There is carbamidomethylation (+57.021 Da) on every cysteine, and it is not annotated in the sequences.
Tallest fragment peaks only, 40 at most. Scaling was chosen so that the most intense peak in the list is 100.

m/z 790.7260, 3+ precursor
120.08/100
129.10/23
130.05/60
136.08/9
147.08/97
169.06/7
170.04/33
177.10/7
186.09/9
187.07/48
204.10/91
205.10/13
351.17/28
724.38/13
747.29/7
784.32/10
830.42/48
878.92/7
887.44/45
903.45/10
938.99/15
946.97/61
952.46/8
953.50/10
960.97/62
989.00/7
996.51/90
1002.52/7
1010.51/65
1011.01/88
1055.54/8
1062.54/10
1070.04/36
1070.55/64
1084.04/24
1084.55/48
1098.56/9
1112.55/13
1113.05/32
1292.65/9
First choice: DSVRSGPFGQIFRPDNFVFGQ, 90%
Theoretical neutral mass: 2369.1553 Da; Matched intensity: 68%; Bond coverage: 7 of 20; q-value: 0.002; Neutral mass: 2369.156 Da; Termini: one end was not made by the enzyme; Residues whose order the peaks leave open: D1-R13, P14-D15
Annotation:
120.08 imm F
147.08 y1
204.10 y2
1011.01 b18²⁺ isotope
1010.51 b18²⁺
960.97 b17²⁺
130.05 y1-NH3
1084.55 b19²⁺ isotope
187.07 y2-NH3
830.42 b15²⁺
887.44 b16²⁺
1113.05 b20²⁺ isotope
351.17 y3
1084.04 b19²⁺
205.10 int FG
724.38 b13²⁺
1112.55 b20²⁺
186.09 y2-H2O
952.46 b17-NH3²⁺
878.92 b16-NH3²⁺
177.10 int FG-CO

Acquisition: The sample was sourced from Trichoplusia ni. Conditions of this sample: strain: High Five cells; material: purified recombinant human UBR4/KCMF1/CALM1 complex with copurified insect proteins; extract: HisTrap affinity and size-exclusion purification. Cleavage enzyme: Asp-N. Tandem mass spectra were obtained on Orbitrap Exploris 480 by means of HCD fragmentation.